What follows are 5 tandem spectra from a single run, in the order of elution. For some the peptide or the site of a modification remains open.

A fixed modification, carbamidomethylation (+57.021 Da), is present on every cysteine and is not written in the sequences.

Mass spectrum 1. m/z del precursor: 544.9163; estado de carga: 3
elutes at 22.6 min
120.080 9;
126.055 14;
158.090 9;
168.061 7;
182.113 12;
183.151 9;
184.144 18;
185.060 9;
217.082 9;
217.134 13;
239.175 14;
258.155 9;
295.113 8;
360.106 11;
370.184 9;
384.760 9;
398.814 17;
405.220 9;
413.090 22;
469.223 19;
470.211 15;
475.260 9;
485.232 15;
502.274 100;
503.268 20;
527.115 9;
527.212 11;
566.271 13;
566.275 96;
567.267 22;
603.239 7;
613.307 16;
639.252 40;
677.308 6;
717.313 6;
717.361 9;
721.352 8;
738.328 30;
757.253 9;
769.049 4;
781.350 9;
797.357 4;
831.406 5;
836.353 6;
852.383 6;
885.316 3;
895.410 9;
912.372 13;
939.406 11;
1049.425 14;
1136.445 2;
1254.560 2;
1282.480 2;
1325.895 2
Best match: not identified

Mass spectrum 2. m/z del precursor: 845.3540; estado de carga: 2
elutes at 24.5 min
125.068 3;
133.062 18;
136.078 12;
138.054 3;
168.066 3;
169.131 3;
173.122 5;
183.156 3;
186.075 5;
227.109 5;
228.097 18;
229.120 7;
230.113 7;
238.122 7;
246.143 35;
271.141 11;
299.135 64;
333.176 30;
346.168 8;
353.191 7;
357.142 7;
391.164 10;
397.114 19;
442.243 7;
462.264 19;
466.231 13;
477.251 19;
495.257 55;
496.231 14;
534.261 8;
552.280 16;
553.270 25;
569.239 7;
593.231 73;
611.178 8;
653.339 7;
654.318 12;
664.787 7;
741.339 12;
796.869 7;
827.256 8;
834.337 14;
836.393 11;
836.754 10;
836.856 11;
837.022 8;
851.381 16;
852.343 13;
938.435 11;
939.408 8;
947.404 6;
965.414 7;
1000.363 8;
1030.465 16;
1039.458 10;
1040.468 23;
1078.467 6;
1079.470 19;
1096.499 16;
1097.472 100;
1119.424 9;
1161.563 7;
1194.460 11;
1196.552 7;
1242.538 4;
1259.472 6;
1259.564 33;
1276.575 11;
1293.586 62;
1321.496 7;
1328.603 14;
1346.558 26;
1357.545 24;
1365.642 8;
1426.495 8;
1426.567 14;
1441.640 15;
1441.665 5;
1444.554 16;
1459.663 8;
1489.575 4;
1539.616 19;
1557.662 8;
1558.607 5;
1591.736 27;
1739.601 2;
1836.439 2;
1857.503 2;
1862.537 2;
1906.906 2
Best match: T(ph)GSAPVGPDSSTGYSLN
Estimated confidence: 70%
Lower-ranked matches: TGS(ph)APVGPDSSTGYSLN (25%)
Peak identities (first sequence): y11 1097.472 | b6 593.231 | b4-H3PO4 299.135 | y13 1293.586 | b6-H3PO4 495.257 | y2 246.143 | b14-H3PO4 1259.564 | y3 333.176 | y5 553.270 | b14 1357.545 | y10 1040.468 | b16-H2O 1539.616 | b4 397.114 | y11-H2O 1079.470 | y1 133.062 | b3-H3PO4 228.097 | b7-H3PO4 552.280 | b15 1444.554 | b13-H3PO4 1096.499 | b10-H3PO4 851.381 | b15-H2O 1426.567 | y4 496.231 | internal-PVGPD 466.231 | imm(Y) 136.078 | y7 741.339 | y6 654.318 | parent-NH3++ 836.856 | b13 1194.460 | y13-NH3 1276.575 | b11-H3PO4 938.435 | b12-H3PO4 1039.458 | b12-H2O 1119.424 | b16 1557.662 | b16-H3PO4 1459.663 | y2-NH3 229.120 | internal-GPDS 357.142 | y12 1196.552

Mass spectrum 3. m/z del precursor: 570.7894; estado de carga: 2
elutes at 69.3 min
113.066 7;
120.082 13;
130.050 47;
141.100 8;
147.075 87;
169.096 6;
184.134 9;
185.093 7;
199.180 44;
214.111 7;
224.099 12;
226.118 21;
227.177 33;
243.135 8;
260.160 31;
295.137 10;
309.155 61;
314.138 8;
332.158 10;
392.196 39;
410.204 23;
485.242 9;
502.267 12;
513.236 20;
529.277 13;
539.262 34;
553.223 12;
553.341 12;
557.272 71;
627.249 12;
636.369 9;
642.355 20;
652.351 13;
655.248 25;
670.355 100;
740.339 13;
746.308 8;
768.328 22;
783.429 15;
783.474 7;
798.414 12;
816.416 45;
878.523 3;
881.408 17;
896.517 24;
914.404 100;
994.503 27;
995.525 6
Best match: IIPAGTT(ph)FLQ
Estimated confidence: 80%
Lower-ranked matches: IIPAGT(ph)TFLQ (20%)
Peak identities (first sequence): y8 914.404 | y1 147.075 | y1-NH3 130.050 | y8-H3PO4 816.416 | a2 199.180 | b2 227.177 | y2 260.160 | b9 994.503 | internal-PAGTT(ph)F 655.248 | b9-H3PO4 896.517 | internal-PAG 226.118 | b8 881.408 | b8-H3PO4 783.429 | imm(F) 120.082 | b6 553.341 | b7-H3PO4 636.369 | y6 746.308 | y2-NH3 243.135 | internal-PA 169.096

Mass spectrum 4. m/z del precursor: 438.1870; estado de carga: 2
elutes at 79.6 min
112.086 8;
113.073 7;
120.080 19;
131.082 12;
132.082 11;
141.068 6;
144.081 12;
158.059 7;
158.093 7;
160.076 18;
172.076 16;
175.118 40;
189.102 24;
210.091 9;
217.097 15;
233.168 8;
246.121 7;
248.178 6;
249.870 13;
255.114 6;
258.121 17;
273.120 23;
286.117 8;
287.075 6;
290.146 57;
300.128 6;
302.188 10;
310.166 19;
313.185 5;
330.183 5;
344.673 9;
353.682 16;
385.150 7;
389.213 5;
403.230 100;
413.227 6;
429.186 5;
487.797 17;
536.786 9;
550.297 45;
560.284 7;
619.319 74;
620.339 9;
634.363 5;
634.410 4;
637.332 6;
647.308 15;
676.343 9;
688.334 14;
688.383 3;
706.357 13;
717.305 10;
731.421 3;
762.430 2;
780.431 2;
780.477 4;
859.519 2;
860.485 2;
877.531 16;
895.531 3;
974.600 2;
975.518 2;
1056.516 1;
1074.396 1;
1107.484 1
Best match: ASS(ph)FIDR
Estimated confidence: 80%
Lower-ranked matches: AS(ph)SFIDR (20%)
Peak identities (first sequence): y3 403.230 | y5-H3PO4 619.319 | y2 290.146 | y4 550.297 | y1 175.118 | y2-NH3 273.120 | imm(F) 120.080 | y5-H3PO4++ 310.166 | y6-H3PO4++ 353.682 | y6-H3PO4 706.357 | a2 131.082 | y5 717.305 | imm(R-NH3) 112.086 | y1-NH3 158.093 | b2-H2O 141.068 | parent-H2O++ 429.186

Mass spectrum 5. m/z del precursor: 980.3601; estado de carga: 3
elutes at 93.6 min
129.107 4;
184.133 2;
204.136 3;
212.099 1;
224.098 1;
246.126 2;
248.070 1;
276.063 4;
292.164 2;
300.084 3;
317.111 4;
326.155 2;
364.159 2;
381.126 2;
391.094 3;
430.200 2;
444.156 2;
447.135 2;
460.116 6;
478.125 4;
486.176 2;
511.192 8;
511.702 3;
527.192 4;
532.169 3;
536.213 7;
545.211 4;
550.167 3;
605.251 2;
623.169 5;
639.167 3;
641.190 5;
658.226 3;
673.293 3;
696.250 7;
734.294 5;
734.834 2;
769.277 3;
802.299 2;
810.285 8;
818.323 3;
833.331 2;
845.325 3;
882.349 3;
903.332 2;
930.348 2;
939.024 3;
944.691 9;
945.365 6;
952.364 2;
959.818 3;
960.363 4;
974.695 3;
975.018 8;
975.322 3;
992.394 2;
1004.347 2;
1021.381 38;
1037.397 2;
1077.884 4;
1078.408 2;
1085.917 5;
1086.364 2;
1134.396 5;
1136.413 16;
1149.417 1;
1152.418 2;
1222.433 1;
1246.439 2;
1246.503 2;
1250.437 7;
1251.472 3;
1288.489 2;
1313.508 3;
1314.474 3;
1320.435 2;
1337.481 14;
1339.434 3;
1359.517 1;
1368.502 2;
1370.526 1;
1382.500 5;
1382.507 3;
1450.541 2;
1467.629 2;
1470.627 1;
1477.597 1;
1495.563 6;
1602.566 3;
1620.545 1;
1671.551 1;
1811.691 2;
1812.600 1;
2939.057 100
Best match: DCDSYKP(ox)GCETCISNDPNNCGDCGK
Estimated confidence: 65%
Peak identities: parent 2939.057 | y9 1021.381 | y10 1136.413 | y12 1337.481 | y7 810.285 | y9++ 511.192 | y5 536.213 | y6 696.250 | y11 1250.437 | b4-H2O 460.116 | b5 641.190 | b5-H2O 623.169 | y19++ 1085.917 | b2 276.063 | b4 478.125 | internal-SND 317.111 | b6 769.277 | parent-NH3+++ 974.695 | b3 391.094 | b14++ 845.325 | internal-PNNCGD 658.226 | y2 204.136 | b13 1602.566 | internal-PNNC 486.176 | y9-NH3 1004.347 | y12-NH3 1320.435 | y13 1450.541 | y3 364.159 | a2 248.070 | b21-NH3++ 1222.433

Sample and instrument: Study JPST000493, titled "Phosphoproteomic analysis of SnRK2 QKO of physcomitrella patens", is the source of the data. Experimental condition: organism: Physcomitrella patens. The proteins had been digested by trypsin. Instrument = TripleTOF 5600.